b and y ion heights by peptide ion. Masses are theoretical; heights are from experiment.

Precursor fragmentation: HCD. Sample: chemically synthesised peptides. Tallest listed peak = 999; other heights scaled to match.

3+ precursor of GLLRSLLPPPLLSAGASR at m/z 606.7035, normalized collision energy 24
171.113	6	b2
175.119	3	y1
262.151	4	y2
320.711	9	b6^2
331.185	15	y7^2
333.188	8	y3
377.253	35	b7^2
390.210	87	y4
425.779	302	b8^2
436.253	29	y9^2
440.298	5	b4
461.247	62	y5
474.305	240	b9^2
484.780	117	y10^2
522.832	113	b10^2
533.306	999	y11^2
548.279	196	y6
579.374	104	b11^2
589.848	9	y12^2
635.916	88	b12^2
640.414	31	b6
661.363	111	y7
679.432	30	b13^2
714.951	10	b14^2
743.461	9	b15^2
753.498	637	b7
774.447	42	y8
824.499	7	y16^2
850.551	37	b8
871.500	203	y9
947.604	3	b9
968.552	125	y10
1065.605	29	y11
1157.740	29	b11

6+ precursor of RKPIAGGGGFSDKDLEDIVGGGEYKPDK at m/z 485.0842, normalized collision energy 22
147.113	21	y1
248.174	3	b4^2
262.140	6	y2
283.692	5	b5^2
285.203	3	b2
298.484	3	y8^3
312.203	3	b6^2
317.491	15	y9^3
325.679	11	y5^2
340.714	3	b7^2
343.526	5	b11^3
350.514	111	y10^3
359.193	45	y3
369.224	9	b8^2
381.868	2	b12^3
388.208	15	y11^3
397.735	49	b9^2
418.711	35	y7^2
447.222	84	y8^2
462.909	28	b14^3
471.269	66	b10^2
475.733	999	y9^2
487.287	12	y4
495.340	3	b4
500.604	54	b15^3
514.785	14	b11^2
525.267	522	y10^2
543.618	81	b16^3
566.377	3	b5
572.299	17	b12^2
581.960	979	b17^3
619.655	113	b18^3
636.346	10	b13^2
639.322	18	y12^2
650.351	29	y5
655.653	15	y18^3
693.860	10	b14^2
750.402	14	b15^2
779.393	3	y6
794.463	4	b9
814.923	8	b16^2
836.415	6	y7
872.437	159	b17^2
893.436	10	y8
950.458	26	y9

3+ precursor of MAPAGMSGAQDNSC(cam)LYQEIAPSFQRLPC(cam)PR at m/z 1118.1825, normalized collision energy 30
175.119	193	y1
203.085	246	b2
272.172	314	y2
300.138	248	b3
529.255	346	y4
629.330	725	y10^2
664.848	542	y11^2
721.390	228	y12^2
785.912	252	y13^2
931.473	373	y15^2
988.015	208	y16^2
1068.030	351	y17^2
1111.546	475	y18^2
1168.567	866	y19^2
1226.081	438	y20^2
1290.110	337	y21^2
1325.629	241	y22^2
1354.139	623	y23^2
1397.655	999	y24^2
1463.176	207	y25^2
1491.686	235	y26^2

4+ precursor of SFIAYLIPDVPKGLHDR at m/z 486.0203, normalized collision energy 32
175.119	176	y1
235.108	257	b2
290.146	15	y2
348.192	240	b3
363.206	25	y6^2
378.540	268	y10^3
411.733	276	y7^2
419.229	107	b4
427.205	38	y3
461.267	236	y8^2
518.780	103	y9^2
540.289	26	y4
567.307	999	y10^2
582.292	95	b5
597.310	116	y5
623.849	126	y11^2
672.882	41	b12^2
680.391	51	y12^2
695.376	45	b6
725.405	65	y6
761.922	32	y13^2
822.458	430	y7
921.526	41	y8
1036.553	20	y9
1133.606	63	y10

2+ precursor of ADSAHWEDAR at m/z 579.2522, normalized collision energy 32
175.119	68	y1
187.071	78	b2
246.156	999	y2
274.103	99	b3
345.140	11	b4
361.183	68	y3
407.186	396	y6^2
442.704	71	y7^2
456.678	2	b8^2
482.199	196	b5
486.220	226	y8^2
490.226	154	y4
543.734	90	y9^2
668.279	66	b6
676.305	565	y5
797.321	37	b7
813.364	265	y6
884.401	48	y7
912.348	213	b8
971.433	55	y8
983.385	10	b9
1086.460	9	y9

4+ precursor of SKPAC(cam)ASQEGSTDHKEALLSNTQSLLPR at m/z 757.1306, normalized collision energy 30
157.097	49	b3^2
175.119	255	y1
216.134	480	b2
272.172	541	y2
385.256	260	y3
498.340	290	y4
552.243	43	b11^2
585.372	999	y5
702.324	74	b7
713.430	473	y6
804.410	81	y22^3
814.478	249	y7
830.383	49	b8
911.495	129	y16^2
928.521	131	y8
949.439	131	b18^2
1005.981	129	b19^2
1015.553	293	y9
1049.497	78	b20^2
1128.637	79	y10

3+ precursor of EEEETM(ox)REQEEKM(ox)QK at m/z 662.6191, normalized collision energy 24
147.113	58	y1
259.092	423	b2
275.171	19	y2
275.655	37	y4^2
340.176	66	y5^2
388.135	71	b3
404.697	16	y6^2
422.207	49	y3
468.726	137	y7^2
517.178	45	b4
525.706	35	b8^2
550.302	76	y4
589.735	41	b9^2
611.298	151	y9^2
654.256	38	b10^2
679.344	117	y5
684.816	192	y10^2
718.778	32	b11^2
735.340	499	y11^2
782.825	20	b12^2
799.861	389	y12^2
808.387	93	y6
864.382	999	y13^2
920.372	109	b14^2
921.362	59	b7
928.904	79	y14^2
936.445	38	y7
1050.404	50	b8
1065.488	15	y8
1178.463	13	b9
1307.506	14	b10
1436.548	15	b11

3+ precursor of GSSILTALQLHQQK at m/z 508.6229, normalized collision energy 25
145.061	61	b2
147.113	38	y1
232.093	16	b3
275.171	29	y2
345.177	45	b4
403.230	14	y3
447.761	35	y7^2
458.261	14	b5
483.280	135	y8^2
533.804	509	y9^2
540.289	54	y4
590.346	999	y10^2
646.888	173	y11^2
653.373	28	y5
690.404	282	y12^2
781.432	58	y6
894.516	35	y7
965.553	31	y8
1066.600	15	y9

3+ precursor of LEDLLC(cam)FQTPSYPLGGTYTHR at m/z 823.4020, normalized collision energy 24
175.119	42	y1
243.134	235	b2
312.178	26	y2
358.161	475	b3
367.683	10	y6^2
396.193	71	y7^2
413.226	37	y3
452.735	9	y8^2
471.245	348	b4
501.262	645	y9^2
576.289	39	y4
582.793	139	y10^2
584.329	191	b5
626.309	27	y11^2
674.836	558	y12^2
677.337	22	y5
725.360	295	y13^2
734.358	88	y6
744.360	106	b6
789.389	159	y14^2
791.379	328	y7
862.923	362	y15^2
891.428	65	b7
904.464	107	y8
942.939	999	y16^2
999.481	453	y17^2
1001.516	665	y9
1019.487	75	b8
1056.023	111	y18^2
1113.536	429	y19^2
1120.534	119	b9
1164.580	39	y10
1178.057	70	y20^2
1251.612	29	y11
1304.619	33	b11
1348.664	245	y12
1449.712	72	y13
1467.682	57	b12
1577.771	8	y14

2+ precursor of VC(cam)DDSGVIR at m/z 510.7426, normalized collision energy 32
175.119	87	y1
260.106	171	b2
266.166	19	y5^2
288.203	60	y2
375.133	23	b3
381.193	5	y7^2
387.271	23	y3
444.293	124	y4
461.208	248	y8^2
490.160	7	b4
531.325	361	y5
634.214	13	b6
646.352	353	y6
733.282	3	b7
761.379	999	y7
921.409	501	y8

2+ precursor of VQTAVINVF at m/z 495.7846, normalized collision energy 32
166.086	999	y1
228.134	467	b2
265.155	162	y2
329.182	108	b3
379.198	241	y3
400.219	328	b4
499.287	443	b5
891.493	481	y8